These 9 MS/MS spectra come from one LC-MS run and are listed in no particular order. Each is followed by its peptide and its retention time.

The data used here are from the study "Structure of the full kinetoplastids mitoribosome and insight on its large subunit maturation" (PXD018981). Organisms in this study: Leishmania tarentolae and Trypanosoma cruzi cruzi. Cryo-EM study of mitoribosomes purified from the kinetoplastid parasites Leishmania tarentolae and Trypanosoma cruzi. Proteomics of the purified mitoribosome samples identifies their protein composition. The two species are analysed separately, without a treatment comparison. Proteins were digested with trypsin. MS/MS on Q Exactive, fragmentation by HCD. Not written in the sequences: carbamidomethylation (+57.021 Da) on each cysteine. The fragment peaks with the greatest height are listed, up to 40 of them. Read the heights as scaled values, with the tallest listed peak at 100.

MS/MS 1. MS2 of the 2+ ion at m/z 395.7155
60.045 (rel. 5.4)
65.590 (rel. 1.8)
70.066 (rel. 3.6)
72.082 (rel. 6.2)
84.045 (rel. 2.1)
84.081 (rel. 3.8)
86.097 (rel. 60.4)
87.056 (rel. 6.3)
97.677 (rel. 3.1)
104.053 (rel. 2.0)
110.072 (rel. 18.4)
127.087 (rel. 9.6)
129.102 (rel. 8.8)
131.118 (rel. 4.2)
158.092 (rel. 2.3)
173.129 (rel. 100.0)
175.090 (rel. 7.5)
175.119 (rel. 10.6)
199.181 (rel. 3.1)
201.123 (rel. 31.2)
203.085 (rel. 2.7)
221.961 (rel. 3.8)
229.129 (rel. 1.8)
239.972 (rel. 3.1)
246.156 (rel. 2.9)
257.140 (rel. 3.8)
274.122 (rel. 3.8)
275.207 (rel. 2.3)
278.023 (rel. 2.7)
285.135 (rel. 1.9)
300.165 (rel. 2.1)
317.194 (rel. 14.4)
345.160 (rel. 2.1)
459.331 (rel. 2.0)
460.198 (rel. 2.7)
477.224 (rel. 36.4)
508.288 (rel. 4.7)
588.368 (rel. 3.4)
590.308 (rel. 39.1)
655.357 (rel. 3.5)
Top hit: SLLCAAR
Certainty: firm
Also possible: none in contention
Peak annotations: 60.045 [a1] | 86.097 [imm L/I] | 158.092 [y1-NH3] | 173.129 [a2] | 175.119 [y1] | 201.123 [b2] | 229.129 [y2-NH3] | 246.156 [y2] | 274.122 [internal LC] | 300.165 [y3-NH3] | 317.194 [y3] | 345.160 [internal LCA] | 460.198 [y4-NH3] | 477.224 [y4] | 590.308 [y5]
tR = 48.7 min

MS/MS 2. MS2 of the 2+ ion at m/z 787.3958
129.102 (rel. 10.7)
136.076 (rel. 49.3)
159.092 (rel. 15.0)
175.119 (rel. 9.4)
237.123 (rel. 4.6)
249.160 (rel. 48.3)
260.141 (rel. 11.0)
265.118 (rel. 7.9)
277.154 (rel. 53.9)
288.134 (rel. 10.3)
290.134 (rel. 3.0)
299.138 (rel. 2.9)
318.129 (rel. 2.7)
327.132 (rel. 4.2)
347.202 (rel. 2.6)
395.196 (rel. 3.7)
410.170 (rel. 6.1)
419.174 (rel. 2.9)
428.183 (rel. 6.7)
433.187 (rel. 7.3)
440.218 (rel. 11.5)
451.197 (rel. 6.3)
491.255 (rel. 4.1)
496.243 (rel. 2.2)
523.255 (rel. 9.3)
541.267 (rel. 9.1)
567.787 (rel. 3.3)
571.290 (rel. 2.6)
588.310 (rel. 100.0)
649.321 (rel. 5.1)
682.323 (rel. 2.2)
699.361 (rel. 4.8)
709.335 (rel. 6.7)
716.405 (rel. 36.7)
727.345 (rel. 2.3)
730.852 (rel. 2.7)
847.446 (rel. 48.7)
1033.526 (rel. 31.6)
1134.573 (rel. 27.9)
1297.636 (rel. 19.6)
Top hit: IYYTWMKPGSATR
Certainty: firm
Also possible: none in contention
Peak annotations: 136.076 [imm Y] | 159.092 [imm W] | 175.119 [y1] | 237.123 [internal YT-CO] | 249.160 [a2] | 260.141 [internal MK] | 265.118 [internal YT] | 277.154 [b2] | 288.134 [internal TW] | 290.134 [internal WM-CO] | 299.138 [internal YY-CO] | 318.129 [internal WM] | 327.132 [internal YY] | 347.202 [y3] | 410.170 [internal YYT-H2O] | 419.174 [internal TWM] | 428.183 [internal YYT] | 433.187 [internal YTW-H2O] | 440.218 [b3] | 451.197 [internal YTW] | 491.255 [y5] | 523.255 [b4-H2O] | 541.267 [b4] | 567.787 [y10^2+] | 588.310 [y6] | 649.321 [y11^2+] | 709.335 [b5-H2O] | 716.405 [y7] | 727.345 [b5] | 730.852 [y12^2+] | 847.446 [y8] | 1033.526 [y9] | 1134.573 [y10] | 1297.636 [y11]
tR = 86.4 min

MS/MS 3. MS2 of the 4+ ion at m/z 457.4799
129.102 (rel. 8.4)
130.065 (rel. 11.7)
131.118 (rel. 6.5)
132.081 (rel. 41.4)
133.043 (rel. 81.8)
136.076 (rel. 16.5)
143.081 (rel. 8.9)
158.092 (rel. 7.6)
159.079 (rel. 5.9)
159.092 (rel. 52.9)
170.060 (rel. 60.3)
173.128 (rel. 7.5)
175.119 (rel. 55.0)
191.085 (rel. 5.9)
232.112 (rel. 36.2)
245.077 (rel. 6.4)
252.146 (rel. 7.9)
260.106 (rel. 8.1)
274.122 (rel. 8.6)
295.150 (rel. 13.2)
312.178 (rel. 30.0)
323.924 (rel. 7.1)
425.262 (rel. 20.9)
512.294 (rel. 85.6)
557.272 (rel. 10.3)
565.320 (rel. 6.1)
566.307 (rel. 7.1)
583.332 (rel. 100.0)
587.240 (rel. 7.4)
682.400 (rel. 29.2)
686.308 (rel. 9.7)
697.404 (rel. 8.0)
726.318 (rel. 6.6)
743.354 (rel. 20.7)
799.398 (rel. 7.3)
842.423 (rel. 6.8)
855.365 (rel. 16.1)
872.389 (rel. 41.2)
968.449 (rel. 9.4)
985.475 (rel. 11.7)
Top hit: WVRDADELCVASIHR
Certainty: firm
Also possible: none in contention
Peak annotations: 133.043 [imm C(cam)] | 158.092 [y1-NH3] | 159.092 [imm W] | 175.119 [y1] | 232.112 [internal CV-CO] | 245.077 [internal DE] | 260.106 [internal CV] | 274.122 [internal LC] | 295.150 [y2-NH3] | 312.178 [y2] | 425.262 [y3] | 512.294 [y4] | 565.320 [y5-H2O] | 566.307 [y5-NH3] | 583.332 [y5] | 682.400 [y6] | 726.318 [b6-NH3] | 743.354 [b6] | 842.423 [y7] | 855.365 [b7-NH3] | 872.389 [b7] | 968.449 [b8-NH3] | 985.475 [b8]
tR = 85.6 min

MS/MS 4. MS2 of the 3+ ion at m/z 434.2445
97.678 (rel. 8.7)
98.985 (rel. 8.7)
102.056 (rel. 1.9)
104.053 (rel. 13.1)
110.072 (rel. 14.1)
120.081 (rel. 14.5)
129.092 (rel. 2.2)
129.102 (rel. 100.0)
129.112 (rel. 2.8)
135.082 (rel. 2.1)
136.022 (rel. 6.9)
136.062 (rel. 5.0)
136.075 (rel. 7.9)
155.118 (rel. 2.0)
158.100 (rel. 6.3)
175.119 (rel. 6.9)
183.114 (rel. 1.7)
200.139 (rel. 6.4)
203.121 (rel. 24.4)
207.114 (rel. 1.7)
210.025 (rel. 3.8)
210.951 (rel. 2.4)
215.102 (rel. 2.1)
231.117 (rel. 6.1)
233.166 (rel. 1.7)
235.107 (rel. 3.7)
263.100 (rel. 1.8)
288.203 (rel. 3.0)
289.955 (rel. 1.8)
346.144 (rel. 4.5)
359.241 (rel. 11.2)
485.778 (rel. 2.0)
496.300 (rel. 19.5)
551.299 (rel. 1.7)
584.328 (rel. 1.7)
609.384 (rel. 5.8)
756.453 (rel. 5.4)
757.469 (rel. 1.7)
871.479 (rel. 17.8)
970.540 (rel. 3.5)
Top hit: AKMVDFLHALR
Certainty: firm
Also possible: none in contention
Peak annotations: 104.053 [imm M] | 110.072 [imm H] | 120.081 [imm F] | 129.112 [imm R] | 175.119 [y1] | 183.114 [b2-NH3] | 200.139 [b2] | 207.114 [b4-NH3^2+] | 288.203 [y2] | 346.144 [internal MVD] | 359.241 [y3] | 485.778 [y8^2+] | 496.300 [y4] | 551.299 [y9^2+] | 609.384 [y5] | 756.453 [y6] | 871.479 [y7] | 970.540 [y8]
tR = 103.1 min

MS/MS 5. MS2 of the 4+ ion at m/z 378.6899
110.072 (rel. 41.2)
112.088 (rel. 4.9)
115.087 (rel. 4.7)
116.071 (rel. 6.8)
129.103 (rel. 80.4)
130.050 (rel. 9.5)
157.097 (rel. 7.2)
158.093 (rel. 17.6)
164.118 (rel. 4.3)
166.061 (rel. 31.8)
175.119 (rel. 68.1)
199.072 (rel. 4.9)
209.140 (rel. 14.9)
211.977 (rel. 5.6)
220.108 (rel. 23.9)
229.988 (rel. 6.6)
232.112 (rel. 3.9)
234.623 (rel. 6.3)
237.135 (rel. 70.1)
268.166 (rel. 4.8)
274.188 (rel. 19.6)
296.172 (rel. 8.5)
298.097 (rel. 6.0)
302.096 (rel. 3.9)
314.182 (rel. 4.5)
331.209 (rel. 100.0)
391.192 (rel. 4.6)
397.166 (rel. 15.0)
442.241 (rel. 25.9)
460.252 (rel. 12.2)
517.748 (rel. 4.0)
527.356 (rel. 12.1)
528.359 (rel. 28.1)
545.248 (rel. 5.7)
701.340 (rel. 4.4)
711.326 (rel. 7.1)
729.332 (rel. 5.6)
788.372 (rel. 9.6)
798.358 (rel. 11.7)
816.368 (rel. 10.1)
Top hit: VHCVERPSSEGVR
Certainty: firm
Also possible: none in contention
Peak annotations: 110.072 [imm H] | 112.088 [imm R-NH3] | 129.103 [internal GV-CO] | 157.097 [internal GV] | 158.093 [y1-NH3] | 175.119 [y1] | 209.140 [a2] | 237.135 [b2] | 274.188 [y2] | 298.097 [internal HC] | 314.182 [y3-NH3] | 331.209 [y3] | 391.192 [b6^2+] | 397.166 [b3] | 442.241 [y4-H2O] | 460.252 [y4] | 517.748 [b9-H2O^2+] | 545.248 [internal CVER]
tR = 30.6 min

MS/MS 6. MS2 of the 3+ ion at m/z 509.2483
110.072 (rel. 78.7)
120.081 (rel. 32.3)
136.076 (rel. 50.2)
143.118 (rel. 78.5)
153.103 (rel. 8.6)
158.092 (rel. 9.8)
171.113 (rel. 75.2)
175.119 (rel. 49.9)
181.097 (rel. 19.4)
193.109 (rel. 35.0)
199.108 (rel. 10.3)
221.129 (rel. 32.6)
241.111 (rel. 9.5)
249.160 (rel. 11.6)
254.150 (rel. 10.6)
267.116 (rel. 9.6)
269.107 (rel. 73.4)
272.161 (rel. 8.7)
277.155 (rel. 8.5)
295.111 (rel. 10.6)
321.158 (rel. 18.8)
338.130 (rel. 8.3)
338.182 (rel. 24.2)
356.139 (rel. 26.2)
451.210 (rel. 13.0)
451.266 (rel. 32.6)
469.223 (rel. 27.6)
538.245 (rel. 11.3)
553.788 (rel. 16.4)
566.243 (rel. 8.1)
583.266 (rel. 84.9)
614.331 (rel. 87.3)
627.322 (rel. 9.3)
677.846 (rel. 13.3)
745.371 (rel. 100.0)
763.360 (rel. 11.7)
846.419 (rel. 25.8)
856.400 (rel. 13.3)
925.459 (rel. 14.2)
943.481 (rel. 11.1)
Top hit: HMSLNPTMYLYR
Certainty: firm
Also possible: none in contention
Peak annotations: 110.072 [imm H] | 136.076 [imm Y] | 158.092 [y1-NH3] | 171.113 [internal PT-CO] | 175.119 [y1] | 181.097 [internal PT-H2O] | 199.108 [internal PT] | 241.111 [a2] | 249.160 [internal YL-CO] | 267.116 [internal MY-CO] | 269.107 [b2] | 277.155 [internal YL] | 295.111 [internal MY] | 321.158 [y2-NH3] | 338.130 [b3-H2O] | 338.182 [y2] | 356.139 [b3] | 451.210 [b4-H2O] | 451.266 [y3] | 469.223 [b4] | 566.243 [b5-NH3] | 583.266 [b5] | 614.331 [y4] | 745.371 [y5] | 763.360 [b7-H2O] | 846.419 [y6] | 925.459 [y7-H2O]
tR = 110.6 min

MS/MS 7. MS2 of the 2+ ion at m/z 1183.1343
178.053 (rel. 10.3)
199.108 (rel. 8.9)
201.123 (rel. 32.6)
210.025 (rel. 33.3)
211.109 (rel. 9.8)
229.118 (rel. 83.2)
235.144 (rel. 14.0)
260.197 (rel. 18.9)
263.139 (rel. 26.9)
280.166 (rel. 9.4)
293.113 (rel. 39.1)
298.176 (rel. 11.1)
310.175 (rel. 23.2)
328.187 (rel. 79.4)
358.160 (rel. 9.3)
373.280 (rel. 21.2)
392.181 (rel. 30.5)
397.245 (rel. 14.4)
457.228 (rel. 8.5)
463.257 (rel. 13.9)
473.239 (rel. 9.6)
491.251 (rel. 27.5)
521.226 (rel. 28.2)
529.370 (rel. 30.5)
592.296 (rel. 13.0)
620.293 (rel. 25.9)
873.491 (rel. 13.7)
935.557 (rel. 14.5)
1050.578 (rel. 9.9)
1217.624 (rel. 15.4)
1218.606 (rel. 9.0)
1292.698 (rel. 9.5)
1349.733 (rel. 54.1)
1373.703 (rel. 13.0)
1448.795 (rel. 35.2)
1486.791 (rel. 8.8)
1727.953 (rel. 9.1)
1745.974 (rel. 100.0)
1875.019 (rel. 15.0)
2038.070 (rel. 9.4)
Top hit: EVVYEPTVVGELDKYDGVLLK
Certainty: firm
Also possible: none in contention
Peak annotations: 199.108 [internal PT] | 201.123 [a2] | 211.109 [b2-H2O] | 229.118 [b2] | 235.144 [internal VY-CO] | 260.197 [y2] | 263.139 [internal VY] | 280.166 [internal PTV-H2O] | 293.113 [internal YE] | 298.176 [internal PTV] | 310.175 [b3-H2O] | 328.187 [b3] | 358.160 [internal ELD] | 373.280 [y3] | 392.181 [internal VYE] | 397.245 [internal PTVV] | 463.257 [a4] | 473.239 [b4-H2O] | 491.251 [b4] | 529.370 [y5] | 592.296 [a5] | 620.293 [b5] | 873.491 [y16^2+] | 935.557 [y8] | 1050.578 [y9] | 1292.698 [y11] | 1349.733 [y12] | 1448.795 [y13] | 1727.953 [y16-H2O] | 1745.974 [y16] | 1875.019 [y17] | 2038.070 [y18]
tR = 133.9 min

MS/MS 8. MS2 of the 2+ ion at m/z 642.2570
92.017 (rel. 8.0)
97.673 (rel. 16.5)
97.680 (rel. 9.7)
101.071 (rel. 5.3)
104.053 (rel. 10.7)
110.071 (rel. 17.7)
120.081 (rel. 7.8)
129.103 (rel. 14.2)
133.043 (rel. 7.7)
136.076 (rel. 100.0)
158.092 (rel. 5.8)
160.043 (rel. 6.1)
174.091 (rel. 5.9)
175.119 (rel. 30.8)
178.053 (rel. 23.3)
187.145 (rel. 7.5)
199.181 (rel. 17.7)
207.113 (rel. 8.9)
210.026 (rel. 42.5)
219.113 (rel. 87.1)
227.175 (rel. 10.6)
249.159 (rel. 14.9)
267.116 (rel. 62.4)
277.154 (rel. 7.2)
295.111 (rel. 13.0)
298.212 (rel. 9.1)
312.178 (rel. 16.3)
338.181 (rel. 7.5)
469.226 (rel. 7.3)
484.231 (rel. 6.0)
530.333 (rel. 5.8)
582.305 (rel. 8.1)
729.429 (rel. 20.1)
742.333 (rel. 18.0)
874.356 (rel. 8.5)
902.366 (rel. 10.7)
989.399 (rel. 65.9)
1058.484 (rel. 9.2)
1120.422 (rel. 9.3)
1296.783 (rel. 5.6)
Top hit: YMSCCLMYR
Certainty: firm
Also possible: none in contention
Peak annotations: 104.053 [imm M] | 133.043 [imm C(cam)] | 136.076 [imm Y] | 158.092 [y1-NH3] | 175.119 [y1] | 267.116 [a2] | 295.111 [b2] | 338.181 [y2] | 469.226 [y3] | 582.305 [y4] | 742.333 [y5] | 902.366 [y6] | 989.399 [y7] | 1120.422 [y8]
tR = 85.6 min

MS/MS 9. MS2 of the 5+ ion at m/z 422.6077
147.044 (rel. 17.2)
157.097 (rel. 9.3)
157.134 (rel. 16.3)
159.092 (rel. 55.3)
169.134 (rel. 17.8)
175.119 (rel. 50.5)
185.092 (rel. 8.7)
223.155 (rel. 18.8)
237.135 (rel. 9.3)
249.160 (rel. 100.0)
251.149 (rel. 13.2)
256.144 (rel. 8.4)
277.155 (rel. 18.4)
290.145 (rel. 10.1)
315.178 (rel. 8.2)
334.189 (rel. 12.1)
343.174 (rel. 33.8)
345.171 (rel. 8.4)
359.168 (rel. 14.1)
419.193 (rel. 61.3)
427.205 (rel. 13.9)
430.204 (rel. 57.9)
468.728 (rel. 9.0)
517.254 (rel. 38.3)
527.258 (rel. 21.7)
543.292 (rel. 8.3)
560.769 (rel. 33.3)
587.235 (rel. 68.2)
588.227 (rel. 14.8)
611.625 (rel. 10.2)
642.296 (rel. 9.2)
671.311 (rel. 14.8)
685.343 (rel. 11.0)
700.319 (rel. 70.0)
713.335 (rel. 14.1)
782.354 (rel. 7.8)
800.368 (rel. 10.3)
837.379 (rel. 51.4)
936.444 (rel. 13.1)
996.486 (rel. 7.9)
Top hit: YLASRDPWSPVHICHDR
Certainty: firm
Also possible: none in contention
Peak annotations: 157.097 [internal SP-CO] | 159.092 [imm W] | 175.119 [y1] | 185.092 [internal SP] | 223.155 [internal HI-CO] | 237.135 [internal VH] | 249.160 [a2] | 251.149 [internal HI] | 277.155 [b2] | 290.145 [y2] | 315.178 [internal ASR] | 334.189 [internal PVH] | 345.171 [y8^3+] | 359.168 [internal SRD] | 419.193 [y6^2+] | 427.205 [y3] | 430.204 [internal ASRD] | 468.728 [y7^2+] | 517.254 [y8^2+] | 560.769 [y9^2+] | 587.235 [y4] | 611.625 [y15^3+] | 700.319 [y5] | 837.379 [y6] | 936.444 [y7]
tR = 83.4 min